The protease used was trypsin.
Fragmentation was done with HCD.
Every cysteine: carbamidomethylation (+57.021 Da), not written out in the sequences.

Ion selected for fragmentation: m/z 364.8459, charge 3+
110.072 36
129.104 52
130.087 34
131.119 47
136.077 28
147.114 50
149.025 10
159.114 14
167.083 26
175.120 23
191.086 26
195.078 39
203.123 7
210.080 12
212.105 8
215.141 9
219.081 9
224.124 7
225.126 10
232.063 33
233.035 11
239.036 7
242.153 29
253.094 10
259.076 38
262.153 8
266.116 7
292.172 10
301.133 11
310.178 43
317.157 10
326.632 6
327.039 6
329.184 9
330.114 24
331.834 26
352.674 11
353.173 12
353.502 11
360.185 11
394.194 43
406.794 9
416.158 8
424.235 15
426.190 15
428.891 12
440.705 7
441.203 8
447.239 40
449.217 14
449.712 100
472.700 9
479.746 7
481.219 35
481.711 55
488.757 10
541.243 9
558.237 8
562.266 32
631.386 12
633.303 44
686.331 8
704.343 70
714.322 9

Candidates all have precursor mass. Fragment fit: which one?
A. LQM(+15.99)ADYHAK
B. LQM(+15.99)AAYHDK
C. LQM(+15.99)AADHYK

Selected: C, LQM(+15.99)AADHYK.

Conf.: very high, 99%
Peak identities:
mz,ion
704.343,y_6
481.711,y_8-NH3²⁺
129.104,y_1-H2O
147.114,y_1
633.303,y_5
310.178,y_2
394.194,y_7-CH4SO²⁺
447.239,y_3
110.072,imm. H
481.219,y_8-H2O²⁺
130.087,y_1-NH3
562.266,y_4
242.153,b_2
136.077,imm. Y
191.086,M(+15.99)A-CO internal
426.190,y_7²⁺
301.133,HY internal
352.674,y_6²⁺
225.126,b_2-NH3
317.157,y_5²⁺
253.094,DH internal
219.081,M(+15.99)A internal
686.331,y_6-H2O
416.158,DHY internal
224.124,y_3²⁺